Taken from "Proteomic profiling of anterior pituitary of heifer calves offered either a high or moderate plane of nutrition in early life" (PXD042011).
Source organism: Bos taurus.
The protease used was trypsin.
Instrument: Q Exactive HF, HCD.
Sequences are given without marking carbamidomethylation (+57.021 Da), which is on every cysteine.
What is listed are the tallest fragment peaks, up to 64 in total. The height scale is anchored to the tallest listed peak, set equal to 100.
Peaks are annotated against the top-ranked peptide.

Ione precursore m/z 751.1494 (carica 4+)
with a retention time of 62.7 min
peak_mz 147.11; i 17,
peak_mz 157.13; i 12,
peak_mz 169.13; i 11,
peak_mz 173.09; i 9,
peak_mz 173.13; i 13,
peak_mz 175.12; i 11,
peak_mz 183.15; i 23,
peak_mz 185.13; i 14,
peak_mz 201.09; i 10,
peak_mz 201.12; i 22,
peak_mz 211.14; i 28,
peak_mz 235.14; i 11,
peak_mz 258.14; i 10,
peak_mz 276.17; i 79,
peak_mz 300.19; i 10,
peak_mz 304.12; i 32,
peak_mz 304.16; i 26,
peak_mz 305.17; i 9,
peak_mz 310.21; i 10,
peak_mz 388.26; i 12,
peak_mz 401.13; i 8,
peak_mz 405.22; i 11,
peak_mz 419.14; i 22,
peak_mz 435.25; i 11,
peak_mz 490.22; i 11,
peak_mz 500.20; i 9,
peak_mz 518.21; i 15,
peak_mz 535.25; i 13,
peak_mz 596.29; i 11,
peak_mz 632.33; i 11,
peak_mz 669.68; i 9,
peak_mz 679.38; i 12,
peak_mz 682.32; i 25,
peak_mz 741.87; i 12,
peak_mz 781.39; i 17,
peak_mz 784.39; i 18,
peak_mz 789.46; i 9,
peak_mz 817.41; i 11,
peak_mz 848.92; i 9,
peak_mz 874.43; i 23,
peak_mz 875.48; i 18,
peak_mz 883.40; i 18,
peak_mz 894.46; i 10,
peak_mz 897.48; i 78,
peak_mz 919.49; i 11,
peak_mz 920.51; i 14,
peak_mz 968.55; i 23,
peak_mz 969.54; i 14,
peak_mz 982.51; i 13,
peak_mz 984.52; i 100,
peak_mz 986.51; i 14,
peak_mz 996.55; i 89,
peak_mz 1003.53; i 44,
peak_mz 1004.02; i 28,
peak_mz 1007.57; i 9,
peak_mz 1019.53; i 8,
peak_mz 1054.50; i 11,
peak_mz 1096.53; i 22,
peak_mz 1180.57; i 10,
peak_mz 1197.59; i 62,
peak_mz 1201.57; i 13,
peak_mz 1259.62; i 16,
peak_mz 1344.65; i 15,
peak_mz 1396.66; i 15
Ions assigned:
* 147.11 = y1
* 388.26 = y3
* 632.33 = y5
* 817.41 = y7
* 874.43 = y8
* 1259.62 = y12
* 848.92 = y16++
* 201.09 = b2
* 784.39 = b7
* 897.48 = b8
* 996.55 = b9
* 258.14 = y2-NH3
* 173.09 = a2
* 968.55 = a9
* 310.21 = int. LVP
Call: AEELRQGLVPLVNSVHGSQLGNAEDLQK, probability 90%
Modified residues: none
Monoisotopic mass: 3000.5629 Da
Share of listed intensity explained: 27%
Cleavages seen: 11 of 27
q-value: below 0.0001
Taxon: Bos taurus